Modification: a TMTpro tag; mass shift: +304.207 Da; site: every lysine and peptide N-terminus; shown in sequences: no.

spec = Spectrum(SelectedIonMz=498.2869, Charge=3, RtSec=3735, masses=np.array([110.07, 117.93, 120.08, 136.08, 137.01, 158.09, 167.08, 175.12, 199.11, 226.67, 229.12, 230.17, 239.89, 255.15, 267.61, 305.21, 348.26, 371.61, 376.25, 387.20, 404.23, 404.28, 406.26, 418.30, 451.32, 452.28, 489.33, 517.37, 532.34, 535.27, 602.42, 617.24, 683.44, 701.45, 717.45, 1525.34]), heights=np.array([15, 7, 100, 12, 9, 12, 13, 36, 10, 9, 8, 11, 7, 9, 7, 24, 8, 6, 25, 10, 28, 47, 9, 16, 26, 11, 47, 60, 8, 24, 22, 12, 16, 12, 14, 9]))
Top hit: ALLDQLMGTAR (99%)
Modifications: only the fixed ones
Chemical formula: C58[13C]7H114N16[15N]2O19S
Calculated monoisotopic mass: 1491.8404 Da
Precursor error: -1.0 ppm
From protein: Putative RNA-binding protein Luc7-like 1 (LUC7L, Q9NQ29)
Protein positions: 9-19
Measured neutral mass: 1491.839 Da
Order not fixed by the main ion series: Q5-L6, G8-A10
Peak identities: y1-NH3 (158.09); y1 (175.12); whole tag (305.21); a1 (348.26); b1 (376.25); y4-NH3 (387.20); y4 (404.23); b2 (489.33); y5 (535.27); b3 (602.42); b4 (717.45)

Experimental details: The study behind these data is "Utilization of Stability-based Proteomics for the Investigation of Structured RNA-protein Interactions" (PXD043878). Taxon: Homo sapiens. Conditions of this sample: strain: LNCaP; material: nuclear lysate. The sample was digested using trypsin. Instrument: Orbitrap Exploris 480, HCD.